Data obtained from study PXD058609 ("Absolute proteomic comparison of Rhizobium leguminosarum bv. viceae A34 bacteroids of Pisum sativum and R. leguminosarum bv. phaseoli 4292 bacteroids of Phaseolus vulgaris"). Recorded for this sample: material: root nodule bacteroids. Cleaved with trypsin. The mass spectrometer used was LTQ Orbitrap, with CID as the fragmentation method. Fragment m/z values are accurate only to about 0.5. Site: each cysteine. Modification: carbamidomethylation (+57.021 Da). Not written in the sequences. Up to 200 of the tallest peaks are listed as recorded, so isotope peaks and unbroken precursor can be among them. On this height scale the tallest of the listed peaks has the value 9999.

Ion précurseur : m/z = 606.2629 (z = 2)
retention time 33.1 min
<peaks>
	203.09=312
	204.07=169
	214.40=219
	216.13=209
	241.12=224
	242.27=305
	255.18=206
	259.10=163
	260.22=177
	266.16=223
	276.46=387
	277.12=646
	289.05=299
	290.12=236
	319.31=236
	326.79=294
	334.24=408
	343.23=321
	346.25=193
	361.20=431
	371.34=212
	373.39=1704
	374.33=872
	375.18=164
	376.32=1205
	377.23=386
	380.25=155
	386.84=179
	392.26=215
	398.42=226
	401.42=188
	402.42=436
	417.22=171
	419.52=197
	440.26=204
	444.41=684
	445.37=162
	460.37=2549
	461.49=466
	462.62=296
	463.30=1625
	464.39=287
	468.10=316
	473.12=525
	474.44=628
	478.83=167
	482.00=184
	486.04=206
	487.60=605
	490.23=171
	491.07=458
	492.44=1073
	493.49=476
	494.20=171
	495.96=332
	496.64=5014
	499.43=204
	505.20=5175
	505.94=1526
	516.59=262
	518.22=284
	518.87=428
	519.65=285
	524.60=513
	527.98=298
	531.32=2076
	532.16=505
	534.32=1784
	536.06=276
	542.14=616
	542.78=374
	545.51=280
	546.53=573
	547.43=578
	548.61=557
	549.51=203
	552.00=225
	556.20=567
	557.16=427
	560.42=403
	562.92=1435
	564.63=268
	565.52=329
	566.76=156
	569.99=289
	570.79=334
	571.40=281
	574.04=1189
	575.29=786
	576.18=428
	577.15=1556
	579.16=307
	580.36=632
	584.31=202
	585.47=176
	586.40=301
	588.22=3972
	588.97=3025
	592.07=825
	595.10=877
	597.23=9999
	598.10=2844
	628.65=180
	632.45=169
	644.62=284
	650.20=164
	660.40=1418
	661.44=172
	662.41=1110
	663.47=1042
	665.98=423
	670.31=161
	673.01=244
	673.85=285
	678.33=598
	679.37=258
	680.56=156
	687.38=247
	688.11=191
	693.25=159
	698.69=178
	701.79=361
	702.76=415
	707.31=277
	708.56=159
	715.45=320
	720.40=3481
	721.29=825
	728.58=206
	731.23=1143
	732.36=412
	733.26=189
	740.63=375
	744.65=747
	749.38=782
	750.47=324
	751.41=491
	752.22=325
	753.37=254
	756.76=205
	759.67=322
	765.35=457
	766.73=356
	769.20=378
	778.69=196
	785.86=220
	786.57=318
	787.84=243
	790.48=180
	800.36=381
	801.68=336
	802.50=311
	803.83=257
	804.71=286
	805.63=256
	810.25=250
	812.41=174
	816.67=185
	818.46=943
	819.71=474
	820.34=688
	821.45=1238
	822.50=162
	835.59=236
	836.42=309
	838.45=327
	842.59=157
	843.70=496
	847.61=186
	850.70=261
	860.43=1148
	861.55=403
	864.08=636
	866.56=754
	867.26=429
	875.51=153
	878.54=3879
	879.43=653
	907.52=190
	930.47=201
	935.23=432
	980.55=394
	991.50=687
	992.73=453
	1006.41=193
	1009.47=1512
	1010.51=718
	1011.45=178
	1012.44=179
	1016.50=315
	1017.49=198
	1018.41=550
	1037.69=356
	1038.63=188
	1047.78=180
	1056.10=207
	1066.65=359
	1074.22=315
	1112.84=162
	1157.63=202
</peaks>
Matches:
1. AMMGTGEASGSGR (99%)
PTMs: none | Theoretical neutral mass: 1210.5071 Da | Matched intensity: 37% | Cleavages seen: 8 of 12 | Protein: Cell division protein FtsZ (ftsZ, A0A8G2IWL3) | Position in protein: 227-239 | Taxon: Rhizobium leguminosarum | Neutral mass: 1210.511 Da | Order not fixed by the main ion series: A1-M2, G6-E7, S11-R13
Interpreted peaks:
319.31: y3
376.32: y4
463.30: y5
534.32: y6
720.40: y8
821.45: y9
878.54: y10
1009.47: y11
505.20: y11++
203.09: b2
334.24: b3
492.44: b5
678.33: b7
749.38: b8
836.42: b9
860.43: y10-H2O
991.50: y11-H2O
531.32: b6-H2O
660.40: b7-H2O
818.46: b9-H2O
597.23: precursor-H2O++
377.23: y4 iso1
464.39: y5 iso1
493.49: b5 iso1
532.16: b6-H2O iso1
661.44: b7-H2O iso1
679.37: b7 iso1
721.29: y8 iso1
750.47: b8 iso1
822.50: y9 iso1
861.55: y10-H2O iso1
879.43: y10 iso1
1010.51: y11 iso1